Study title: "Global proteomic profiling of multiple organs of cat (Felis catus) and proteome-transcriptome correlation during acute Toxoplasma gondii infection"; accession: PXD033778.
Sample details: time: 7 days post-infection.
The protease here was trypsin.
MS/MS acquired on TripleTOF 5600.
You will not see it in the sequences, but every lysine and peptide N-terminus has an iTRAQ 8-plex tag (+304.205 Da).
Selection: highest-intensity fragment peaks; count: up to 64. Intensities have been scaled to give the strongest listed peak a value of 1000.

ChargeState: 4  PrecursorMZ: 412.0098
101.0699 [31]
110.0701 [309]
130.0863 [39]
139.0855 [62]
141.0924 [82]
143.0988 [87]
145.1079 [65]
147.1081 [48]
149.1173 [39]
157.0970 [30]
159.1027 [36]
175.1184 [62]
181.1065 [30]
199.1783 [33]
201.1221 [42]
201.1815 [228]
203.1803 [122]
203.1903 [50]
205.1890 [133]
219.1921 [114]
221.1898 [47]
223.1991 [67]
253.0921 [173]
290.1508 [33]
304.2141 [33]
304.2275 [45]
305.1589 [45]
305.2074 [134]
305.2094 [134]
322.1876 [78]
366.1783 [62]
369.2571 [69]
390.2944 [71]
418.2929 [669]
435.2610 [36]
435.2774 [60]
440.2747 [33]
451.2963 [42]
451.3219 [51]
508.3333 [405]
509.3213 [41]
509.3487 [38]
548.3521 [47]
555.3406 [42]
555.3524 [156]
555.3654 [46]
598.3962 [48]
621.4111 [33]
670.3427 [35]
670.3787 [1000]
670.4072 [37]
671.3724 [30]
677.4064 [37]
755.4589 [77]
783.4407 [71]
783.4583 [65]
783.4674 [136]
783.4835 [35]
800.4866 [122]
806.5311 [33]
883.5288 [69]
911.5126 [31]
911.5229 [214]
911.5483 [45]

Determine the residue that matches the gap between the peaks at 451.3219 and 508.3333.
The distance between the peaks is 57.0114, which fits the residue mass of glycine (G), 57.0215.

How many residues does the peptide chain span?
Residues: 9.

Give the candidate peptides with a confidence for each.
LHDLQLLGK, probability 99%

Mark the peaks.
mz,ion
451.3219,y1
508.3333,y2
621.4111,y3
418.2929,b1
555.3524,b2
670.3787,b3
783.4674,b4
911.5229,b5
390.2944,a1
883.5288,a5
253.0921,internal HD
101.0699,imm(Q)
110.0701,imm(H)
305.2094,whole tag

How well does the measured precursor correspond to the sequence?
By calculation the m/z is 412.0119, which means an error of -5.0 ppm.